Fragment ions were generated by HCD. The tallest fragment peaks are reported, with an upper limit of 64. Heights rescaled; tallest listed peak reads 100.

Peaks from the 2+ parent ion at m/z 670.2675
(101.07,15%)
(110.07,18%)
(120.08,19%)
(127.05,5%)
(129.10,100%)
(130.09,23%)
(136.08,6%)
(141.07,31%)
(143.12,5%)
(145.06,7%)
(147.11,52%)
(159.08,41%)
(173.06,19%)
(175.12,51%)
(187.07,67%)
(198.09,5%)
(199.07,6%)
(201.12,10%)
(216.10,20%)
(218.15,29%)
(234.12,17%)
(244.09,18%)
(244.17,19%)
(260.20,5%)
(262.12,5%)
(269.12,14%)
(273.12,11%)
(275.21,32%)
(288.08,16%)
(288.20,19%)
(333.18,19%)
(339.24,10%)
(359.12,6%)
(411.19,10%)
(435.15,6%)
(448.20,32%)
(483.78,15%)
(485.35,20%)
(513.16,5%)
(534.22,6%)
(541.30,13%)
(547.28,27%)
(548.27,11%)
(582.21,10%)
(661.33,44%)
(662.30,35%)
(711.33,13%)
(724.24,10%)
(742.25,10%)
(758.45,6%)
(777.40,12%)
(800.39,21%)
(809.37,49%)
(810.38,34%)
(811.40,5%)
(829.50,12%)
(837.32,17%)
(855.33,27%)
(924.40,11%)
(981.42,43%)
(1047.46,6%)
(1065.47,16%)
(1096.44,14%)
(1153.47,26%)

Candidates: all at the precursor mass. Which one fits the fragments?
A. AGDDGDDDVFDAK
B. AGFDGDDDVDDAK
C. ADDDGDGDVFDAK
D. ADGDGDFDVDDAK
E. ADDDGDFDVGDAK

D, peptide ADGDGDFDVDDAK.

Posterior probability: 0.99
Ion assignments: immonium F = 120.08, y1-H2O = 129.10, y1-NH3 = 130.09, int(DG-CO) = 145.06, y1 = 147.11, a2 = 159.08, int(DG) = 173.06, b2 = 187.07, y2-NH3 = 201.12, a3 = 216.10, y2 = 218.15, b3 = 244.09, int(DGD) = 288.08, y3 = 333.18, b4 = 359.12, int(DGDF) = 435.15, y4 = 448.20, b6-H2O = 513.16, y5 = 547.28, y6 = 662.30, y7 = 809.37, y8 = 924.40, y9 = 981.42, y10 = 1096.44, y11 = 1153.47